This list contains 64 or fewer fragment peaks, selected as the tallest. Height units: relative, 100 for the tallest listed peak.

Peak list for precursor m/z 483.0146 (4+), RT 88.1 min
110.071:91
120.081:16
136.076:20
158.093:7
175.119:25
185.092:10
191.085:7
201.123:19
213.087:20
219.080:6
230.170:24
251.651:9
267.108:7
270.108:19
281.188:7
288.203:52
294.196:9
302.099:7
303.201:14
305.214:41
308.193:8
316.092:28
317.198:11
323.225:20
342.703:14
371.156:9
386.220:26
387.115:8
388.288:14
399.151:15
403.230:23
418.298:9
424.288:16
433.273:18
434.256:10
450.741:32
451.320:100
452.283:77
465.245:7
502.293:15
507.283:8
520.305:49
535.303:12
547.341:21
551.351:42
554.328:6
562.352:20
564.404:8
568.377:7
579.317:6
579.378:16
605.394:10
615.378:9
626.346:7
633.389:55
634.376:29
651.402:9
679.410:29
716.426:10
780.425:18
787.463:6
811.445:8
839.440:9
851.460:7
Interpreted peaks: 451.320 y1, 579.378 y2, 452.283 b1, 551.351 b2, 679.410 b3, 839.440 b4, 562.352 y2-NH3, 424.288 a1, 811.445 a4, 270.108 internal PDG, 302.099 internal DGE, 399.151 internal PDGE, 120.081 F immonium, 305.214 whole tag
Sequence: [TMTpro]-FVQC[Carbamidomethyl]PDGELQK[TMTpro] (99%)
Mods: a TMTpro tag on the N-terminus, carbamidomethylation on C4 and a TMTpro tag on K11
Molecular formula: C73[13C]14H139N17[15N]4O25S
Monoisotopic mass: 1928.0323 Da
Bonds covered: 6 of 10
Protein match: RuvB-like 2 (RUVBL2, Q9Y230)
Observed mass: 1928.029 Da

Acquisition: Sample: Homo sapiens. The protease used was trypsin. The peptide ions were fragmented by HCD; the mass spectrometer was Orbitrap Exploris 480.